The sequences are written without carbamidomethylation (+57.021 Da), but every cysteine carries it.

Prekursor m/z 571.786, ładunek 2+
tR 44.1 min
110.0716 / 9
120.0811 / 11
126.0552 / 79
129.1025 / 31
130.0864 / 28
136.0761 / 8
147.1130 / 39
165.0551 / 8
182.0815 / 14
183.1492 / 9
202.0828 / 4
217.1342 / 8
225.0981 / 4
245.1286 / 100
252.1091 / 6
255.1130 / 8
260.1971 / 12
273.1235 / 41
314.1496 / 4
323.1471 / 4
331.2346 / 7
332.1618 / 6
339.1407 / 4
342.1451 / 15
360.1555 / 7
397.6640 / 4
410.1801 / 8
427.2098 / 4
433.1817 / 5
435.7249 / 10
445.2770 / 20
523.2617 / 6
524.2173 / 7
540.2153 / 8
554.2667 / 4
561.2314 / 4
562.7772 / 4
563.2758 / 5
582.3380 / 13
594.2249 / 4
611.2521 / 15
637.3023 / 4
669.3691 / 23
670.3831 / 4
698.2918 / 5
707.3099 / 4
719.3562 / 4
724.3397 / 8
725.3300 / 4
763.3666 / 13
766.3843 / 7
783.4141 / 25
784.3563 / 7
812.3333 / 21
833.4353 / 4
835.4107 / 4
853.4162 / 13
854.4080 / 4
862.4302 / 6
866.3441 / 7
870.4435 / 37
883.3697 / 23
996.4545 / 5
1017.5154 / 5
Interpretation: (fo)-PFSNSHNALK, probability 75%
Precursor neutral mass: 1141.557 Da
Annotated peaks:
110.07,imm. H
120.08,imm. F
126.06,b1
129.10,y1-H2O
130.09,y1-NH3
147.11,y1
202.08,internal SN
225.10,internal SH
245.13,a2
252.11,internal HN
255.11,b2-H2O
260.20,y2
273.12,b2
323.15,internal HNA
331.23,y3
332.16,a3
339.14,internal NSH
342.15,b3-H2O
360.16,b3
397.66,b7-H2O++
410.18,internal SHNA
427.21,y8-NH3++
433.18,b8-H2O++
435.72,y8++
445.28,y4
561.23,b5
562.78,precursor-H2O++
563.28,precursor-NH3++
582.34,y5
669.37,y6
698.29,b6
766.38,y7-NH3
783.41,y7
812.33,b7
853.42,y8-NH3
866.34,b8-NH3
870.44,y8
883.37,b8
996.45,b9
1017.52,y9

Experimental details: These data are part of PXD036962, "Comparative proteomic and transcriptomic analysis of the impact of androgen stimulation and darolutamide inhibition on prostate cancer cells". The material is from Homo sapiens. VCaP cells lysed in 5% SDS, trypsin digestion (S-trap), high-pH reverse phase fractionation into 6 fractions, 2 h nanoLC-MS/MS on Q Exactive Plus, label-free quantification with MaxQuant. The sample: strain: VCaP; material: prostate cancer cell line. Enzymatic digestion was performed using trypsin. Fragment spectra were generated by HCD and measured on Q Exactive Plus.